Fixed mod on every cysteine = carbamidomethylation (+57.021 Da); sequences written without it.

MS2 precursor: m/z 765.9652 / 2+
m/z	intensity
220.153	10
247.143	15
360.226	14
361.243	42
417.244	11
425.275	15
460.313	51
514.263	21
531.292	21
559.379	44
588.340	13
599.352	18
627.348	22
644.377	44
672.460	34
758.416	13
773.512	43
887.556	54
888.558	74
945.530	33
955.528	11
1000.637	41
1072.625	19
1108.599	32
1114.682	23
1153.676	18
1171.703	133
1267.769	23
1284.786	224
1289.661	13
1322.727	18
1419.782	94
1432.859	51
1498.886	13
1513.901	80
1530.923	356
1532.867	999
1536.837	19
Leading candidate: VFIGNLNTLVVK[hydroxyisobutyryl]K [90%]
PTMs: hydroxyisobutyrylation on K12 | Molecular formula: C72H123N17O19 | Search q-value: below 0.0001 | Protein match: Heterogeneous nuclear ribonucleoproteins C1/C2 (Hnrnpc, Q9Z204) | Residues: 18-30 | Order not fixed by the main ion series: V1-F2, K12-K13
Peak assignments: prec (1530.923), y11 (1284.786), y10 (1171.703), y7 (887.556), y3 (460.313), b6 (644.377), y4 (559.379), y6 (773.512), y2 (361.243), y8 (1000.637), y5 (672.460), y11-NH3 (1267.769), y9 (1114.682), b6-NH3 (627.348), b5 (531.292), b5-NH3 (514.263), b2 (247.143), b3 (360.226), b7 (758.416), b9-NH3 (955.528), b4 (417.244)

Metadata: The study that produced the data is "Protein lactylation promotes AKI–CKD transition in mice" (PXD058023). Taxon: Mus musculus. Sample details: material: kidney. Cleaved with trypsin. Measurements were performed with timsTOF Pro as the instrument. Fragment peaks have been charge-reduced to 1+ wherever their charge could be determined.